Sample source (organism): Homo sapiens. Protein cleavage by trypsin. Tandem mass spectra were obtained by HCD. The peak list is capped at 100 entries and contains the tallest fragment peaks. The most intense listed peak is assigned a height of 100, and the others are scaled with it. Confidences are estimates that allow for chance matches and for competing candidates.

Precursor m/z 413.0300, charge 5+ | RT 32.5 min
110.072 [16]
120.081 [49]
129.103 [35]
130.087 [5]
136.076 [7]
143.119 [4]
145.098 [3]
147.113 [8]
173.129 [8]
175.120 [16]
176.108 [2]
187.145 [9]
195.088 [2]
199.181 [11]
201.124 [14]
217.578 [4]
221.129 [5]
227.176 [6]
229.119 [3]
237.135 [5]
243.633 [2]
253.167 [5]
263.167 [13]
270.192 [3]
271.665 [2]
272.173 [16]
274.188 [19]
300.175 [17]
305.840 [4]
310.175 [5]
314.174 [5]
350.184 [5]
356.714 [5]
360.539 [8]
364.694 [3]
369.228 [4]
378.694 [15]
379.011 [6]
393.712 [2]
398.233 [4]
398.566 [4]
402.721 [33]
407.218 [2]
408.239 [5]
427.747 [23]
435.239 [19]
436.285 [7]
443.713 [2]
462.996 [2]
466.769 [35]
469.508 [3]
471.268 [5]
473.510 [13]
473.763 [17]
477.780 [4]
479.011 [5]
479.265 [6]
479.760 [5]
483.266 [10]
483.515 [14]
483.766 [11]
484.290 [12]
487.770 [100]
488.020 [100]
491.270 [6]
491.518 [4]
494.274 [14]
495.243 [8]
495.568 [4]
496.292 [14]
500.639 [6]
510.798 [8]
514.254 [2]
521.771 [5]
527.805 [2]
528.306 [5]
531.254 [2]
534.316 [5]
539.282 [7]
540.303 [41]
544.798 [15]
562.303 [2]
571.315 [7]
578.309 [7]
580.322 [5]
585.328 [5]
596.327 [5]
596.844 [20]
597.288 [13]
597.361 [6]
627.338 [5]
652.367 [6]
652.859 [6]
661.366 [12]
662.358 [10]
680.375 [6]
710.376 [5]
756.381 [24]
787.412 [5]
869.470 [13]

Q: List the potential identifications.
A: IGHRYIEIFKSSRAEVR
ID confidence: strong

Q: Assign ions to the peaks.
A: 120.081 -> imm. F, 540.303 -> y9++, 466.769 -> y8++, 402.721 -> y7++, 596.844 -> y10++, 274.188 -> y2, 435.239 -> b7++, 110.072 -> imm. H, 175.120 -> y1, 869.470 -> b7, 661.366 -> y11++, 483.766 -> b8-NH3++ 13C, 483.266 -> b8-NH3++, 360.539 -> y9+++, 136.076 -> imm. Y, 652.367 -> y11-H2O++, 652.859 -> y11-NH3++, 379.011 -> y15^5, 585.328 -> y14+++, 627.338 -> b5, 314.174 -> b5++, 787.412 -> y7-NH3, 398.566 -> y10+++ 13C, 143.119 -> a2, 398.233 -> y10+++, 393.712 -> y7-H2O++, 514.254 -> internal-GHRY, 562.303 -> internal-RYIE